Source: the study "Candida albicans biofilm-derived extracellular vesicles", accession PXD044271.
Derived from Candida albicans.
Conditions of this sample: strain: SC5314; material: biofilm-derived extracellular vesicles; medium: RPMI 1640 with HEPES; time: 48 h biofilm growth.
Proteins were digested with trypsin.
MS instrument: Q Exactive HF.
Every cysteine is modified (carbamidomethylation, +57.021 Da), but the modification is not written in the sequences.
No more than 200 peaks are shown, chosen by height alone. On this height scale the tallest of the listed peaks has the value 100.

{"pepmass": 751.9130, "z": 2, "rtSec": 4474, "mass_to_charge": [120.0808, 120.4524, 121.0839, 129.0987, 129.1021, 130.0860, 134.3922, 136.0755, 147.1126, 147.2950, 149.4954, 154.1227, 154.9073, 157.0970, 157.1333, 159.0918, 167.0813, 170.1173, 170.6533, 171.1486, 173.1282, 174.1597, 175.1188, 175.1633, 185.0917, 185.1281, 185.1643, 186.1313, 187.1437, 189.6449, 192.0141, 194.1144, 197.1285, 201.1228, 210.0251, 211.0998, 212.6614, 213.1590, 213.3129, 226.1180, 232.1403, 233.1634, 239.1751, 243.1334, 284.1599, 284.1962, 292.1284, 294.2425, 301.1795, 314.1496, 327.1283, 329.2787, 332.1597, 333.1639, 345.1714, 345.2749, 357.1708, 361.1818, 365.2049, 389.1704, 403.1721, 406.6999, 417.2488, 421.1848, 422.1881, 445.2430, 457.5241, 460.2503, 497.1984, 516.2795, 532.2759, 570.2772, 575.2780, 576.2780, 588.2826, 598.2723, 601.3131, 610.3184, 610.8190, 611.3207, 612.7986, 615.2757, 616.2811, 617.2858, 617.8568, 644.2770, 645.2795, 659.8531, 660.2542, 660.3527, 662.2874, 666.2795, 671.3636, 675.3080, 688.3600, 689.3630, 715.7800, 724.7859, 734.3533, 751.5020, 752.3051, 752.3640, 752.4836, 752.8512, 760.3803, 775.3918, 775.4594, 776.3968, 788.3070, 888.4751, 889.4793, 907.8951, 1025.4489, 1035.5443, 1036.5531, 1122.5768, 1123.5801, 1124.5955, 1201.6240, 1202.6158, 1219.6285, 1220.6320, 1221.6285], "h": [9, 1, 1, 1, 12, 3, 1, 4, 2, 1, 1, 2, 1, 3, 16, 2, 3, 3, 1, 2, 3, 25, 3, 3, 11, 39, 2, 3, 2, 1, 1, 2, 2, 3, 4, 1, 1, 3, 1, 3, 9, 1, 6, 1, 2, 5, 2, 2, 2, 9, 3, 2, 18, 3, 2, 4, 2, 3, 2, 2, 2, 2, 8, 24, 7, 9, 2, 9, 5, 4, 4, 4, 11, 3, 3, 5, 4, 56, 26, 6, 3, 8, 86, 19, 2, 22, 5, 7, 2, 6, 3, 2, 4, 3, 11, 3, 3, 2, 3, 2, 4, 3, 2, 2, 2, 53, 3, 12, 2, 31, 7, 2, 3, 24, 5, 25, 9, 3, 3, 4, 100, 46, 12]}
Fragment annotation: 175.1188 [y1] | 232.1403 [y2] | 361.1818 [y3] | 460.2503 [y4] | 575.2780 [y5] | 688.3600 [y6] | 775.3918 [y7] | 888.4751 [y8] | 1035.5443 [y9] | 1122.5768 [y10] | 1219.6285 [y11] | 610.3184 [y11++] | 659.8531 [y12++] | 185.1281 [b2] | 284.1962 [b3] | 1201.6240 [y11-H2O] | 601.3131 [y11-H2O++] | 157.1333 [a2] | 157.0970 [internal PS-CO] | 167.0813 [internal PS-H2O] | 173.1282 [internal IS-CO] | 185.0917 [internal PS] | 185.1643 [internal LV-CO] | 197.1285 [internal VP] | 201.1228 [internal IS] | 213.1590 [internal LV] | 284.1599 [internal VPS] | 314.1496 [internal PSF-H2O] | 332.1597 [internal PSF] | 445.2430 [internal PSFI] | 532.2759 [internal PSFIS] | 120.0808 [F immonium] | 121.0839 [F immonium M+1] | 186.1313 [b2 M+1] | 333.1639 [internal PSF M+1] | 576.2780 [y5 M+1] | 610.8190 [y11++ M+1] | 611.3207 [y11++ M+2] | 660.3527 [y12++ M+1] | 689.3630 [y6 M+1] | 776.3968 [y7 M+1] | 889.4793 [y8 M+1] | 1036.5531 [y9 M+1] | 1123.5801 [y10 M+1] | 1220.6320 [y11 M+1] | 1221.6285 [y11 M+2]
Rank 1: ALVPSFISLDVEGR [very high, 99%]
Elemental formula: C68H111N17O21
Monoisotopic mass: 1501.8140 Da
Mass error: -1.7 ppm
Explained intensity: 63%
Bonds covered: 12 of 13
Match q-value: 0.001
Protein: aromatic-amino-acid transaminase (ARO8, A0A1D8PG20)
Residues: 278-291
Protein's organism: Candida albicans